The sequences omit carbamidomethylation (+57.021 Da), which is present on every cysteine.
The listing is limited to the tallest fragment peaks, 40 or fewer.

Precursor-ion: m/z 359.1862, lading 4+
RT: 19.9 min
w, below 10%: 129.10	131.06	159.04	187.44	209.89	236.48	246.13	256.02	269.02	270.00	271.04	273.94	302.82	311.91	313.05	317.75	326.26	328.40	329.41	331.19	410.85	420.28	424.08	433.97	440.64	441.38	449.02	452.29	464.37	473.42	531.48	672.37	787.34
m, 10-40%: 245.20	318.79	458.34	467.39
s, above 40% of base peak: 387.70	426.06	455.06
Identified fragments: y7^2 410.85 | y8^2 467.39 | y10^3 387.70 | y11^3 426.06 | y12^3 455.06 | b2 159.04 | y8-18^2 458.34 | b3-18 256.02 | a2 131.06 | y4^2 or y6^3 245.20
Shortlist: {"ASDVKISEDDKAR": "confident"}
Mods: none; Monoisotopic mass: 1432.7158 Da; Mass error: -0.1 ppm; Share of listed intensity explained: 74%; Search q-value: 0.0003; Protein: Uncharacterized protein YMR295C (YMR295C, Q03559); Species: Saccharomyces cerevisiae; Precursor neutral mass: 1432.716 Da; Order taken from the database: V4-K5, S7-R13

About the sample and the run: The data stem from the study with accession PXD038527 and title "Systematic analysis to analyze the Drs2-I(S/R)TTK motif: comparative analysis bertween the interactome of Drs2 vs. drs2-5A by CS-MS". Sample: Saccharomyces cerevisiae. Sample conditions: material: cells; treatment: DSSO crosslinking 2.5 mM; extract: GFP-Trap pull-down. The proteins had been digested by trypsin. Spectra were acquired by CID fragmentation; the instrument was LTQ Orbitrap Velos. Fragment m/z values are accurate only to about 0.5.